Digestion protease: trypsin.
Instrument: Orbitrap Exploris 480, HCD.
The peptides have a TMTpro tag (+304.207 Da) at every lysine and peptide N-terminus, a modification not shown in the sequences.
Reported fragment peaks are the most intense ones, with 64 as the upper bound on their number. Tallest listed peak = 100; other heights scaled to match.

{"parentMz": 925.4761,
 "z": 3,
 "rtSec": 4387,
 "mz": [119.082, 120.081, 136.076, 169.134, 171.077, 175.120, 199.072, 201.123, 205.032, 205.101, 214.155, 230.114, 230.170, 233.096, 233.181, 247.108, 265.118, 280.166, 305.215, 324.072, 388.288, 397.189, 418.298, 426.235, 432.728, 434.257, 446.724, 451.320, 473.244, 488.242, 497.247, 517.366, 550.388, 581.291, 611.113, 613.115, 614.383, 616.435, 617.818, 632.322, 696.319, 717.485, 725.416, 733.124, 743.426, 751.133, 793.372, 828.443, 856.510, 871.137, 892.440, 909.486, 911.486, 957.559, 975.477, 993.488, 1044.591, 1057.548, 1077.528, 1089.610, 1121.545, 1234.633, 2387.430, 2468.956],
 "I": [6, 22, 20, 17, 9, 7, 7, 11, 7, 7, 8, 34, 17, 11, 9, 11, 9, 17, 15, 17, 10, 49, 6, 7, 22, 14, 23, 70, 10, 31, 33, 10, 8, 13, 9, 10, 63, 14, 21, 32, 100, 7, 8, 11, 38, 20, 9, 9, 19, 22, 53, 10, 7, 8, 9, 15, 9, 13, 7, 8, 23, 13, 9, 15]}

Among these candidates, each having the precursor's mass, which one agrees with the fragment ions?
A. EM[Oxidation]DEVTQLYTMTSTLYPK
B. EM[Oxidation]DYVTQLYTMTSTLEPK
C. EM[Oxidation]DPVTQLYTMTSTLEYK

C; EM[Oxidation]DPVTQLYTMTSTLEYK. Tally of matched b and y ions: 4 for A, 4 for B and 14 for C.

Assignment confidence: high, 99%
Fragment assignments: 136.076 is immonium Y, 201.123 is internal-VT, 205.101 is internal-TM-CO, 230.114 is internal-TQ, 233.096 is internal-TM, 247.108 is internal-YT-H2O, 265.118 is internal-YT, 305.215 is tag ion, 426.235 is internal-PVTQ, 434.257 is b1, 451.320 is y1, 581.291 is b2, 614.383 is y2, 632.322 is b3-CH4SO, 696.319 is b3, 725.416 is y3-H2O, 743.426 is y3, 793.372 is b4, 828.443 is b5-CH4SO, 856.510 is y4, 892.440 is b5, 957.559 is y5, 975.477 is b6-H2O, 993.488 is b6, 1044.591 is y6, 1057.548 is b7-CH4SO, 1121.545 is b7, 1234.633 is b8